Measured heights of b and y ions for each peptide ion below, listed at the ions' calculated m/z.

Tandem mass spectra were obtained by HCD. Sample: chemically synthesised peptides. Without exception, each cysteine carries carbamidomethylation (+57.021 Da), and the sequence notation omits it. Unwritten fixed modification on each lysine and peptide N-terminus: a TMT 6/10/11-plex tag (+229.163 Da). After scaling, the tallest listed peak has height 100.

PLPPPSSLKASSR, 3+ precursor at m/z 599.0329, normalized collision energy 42
175.119 38 y1
262.151 3 y2
327.223 6 b1
349.183 3 y3
420.220 6 y4
440.307 100 b2
489.301 5 y7++
532.817 3 y8++
537.360 3 b3
581.343 28 y9++
629.869 67 y10++
678.396 37 y11++
777.478 5 y5
905.529 2 b7
977.594 2 y7
1064.626 2 y8
1161.679 13 y9
1258.732 12 y10
1355.784 6 y11
1468.869 2 y12

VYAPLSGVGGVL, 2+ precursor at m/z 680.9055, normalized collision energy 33
132.102 5 y1
231.170 15 y2
288.192 2 y3
329.239 7 b1
345.213 4 y4
444.282 1 y5
492.302 13 b2
501.303 2 y6
563.339 94 b3
588.335 2 y7
660.392 6 b4
773.476 57 b5
798.472 1 y9
860.508 25 b6
917.529 100 b7
1016.598 26 b8
1073.619 13 b9
1130.641 46 b10
1229.709 1 b11

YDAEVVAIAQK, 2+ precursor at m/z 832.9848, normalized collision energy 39
376.276 66 y1
393.234 23 b1
504.334 34 y2
508.260 89 b2
575.371 68 y3
579.298 29 b3
688.456 26 y4
708.340 100 b4
759.493 40 y5
807.409 80 b5
858.561 27 y6
906.477 65 b6
957.629 14 y7
977.514 68 b7
1086.672 9 y8
1090.598 23 b8
1157.709 13 y9
1161.635 10 b9
1272.736 7 y10
1289.694 3 b10

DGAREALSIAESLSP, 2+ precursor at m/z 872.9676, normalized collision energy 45
116.071 100 y1
203.103 55 y2
345.197 25 b1
402.219 10 b2
471.764 11 b7++
473.256 13 b3
515.280 63 b8++
571.822 43 b9++
607.341 37 b10++
671.862 52 b11++
672.362 42 y13++
715.378 12 b12++
829.437 7 b6
1029.553 17 b8
1142.637 11 b9
1342.716 10 b11
1343.717 7 y13

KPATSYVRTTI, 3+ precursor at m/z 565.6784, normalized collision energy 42
132.102 10 y1
233.150 18 y2
294.218 100 b1++
334.197 2 y3
342.744 9 b2++
378.263 20 b3++
428.786 20 b4++
472.302 75 b5++
490.298 6 y4
506.277 1 y9++
553.834 68 b6++
587.428 22 b1
589.367 12 y5
603.368 23 b7++
681.419 2 b8++
752.430 6 y6
839.462 11 y7
856.566 1 b4
940.510 11 y8
943.598 3 b5
1011.547 10 y9
1106.661 2 b6
1108.600 64 y10

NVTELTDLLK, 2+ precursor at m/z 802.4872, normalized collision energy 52
344.213 100 b1
376.276 22 y1
443.282 29 b2
489.360 8 y2
544.329 17 b3
602.444 4 y3
673.372 17 b4
786.456 3 b5
887.504 1 b6
1002.531 3 b7

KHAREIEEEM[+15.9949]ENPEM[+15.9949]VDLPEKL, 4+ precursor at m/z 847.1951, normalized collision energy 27
358.231 30 y4++
414.773 6 y5++
489.360 9 y2
618.402 4 y3
619.657 2 b11+++
657.672 21 b12+++
661.901 2 b7++
690.023 3 b13+++
708.386 14 y10++
715.455 100 y4
726.422 2 b8++
733.037 25 b14+++
782.049 34 b15+++
790.943 3 b9++
815.071 10 b16+++
828.539 14 y5
853.414 77 b17+++
864.461 5 b10++
891.108 12 b18+++
928.982 6 b11++
943.566 21 y6
986.004 53 b12++
1042.635 9 y7
1099.052 11 b14++
1172.569 6 b15++
1189.670 4 y8
1222.104 2 b16++
1279.617 9 b17++
1336.159 7 b18++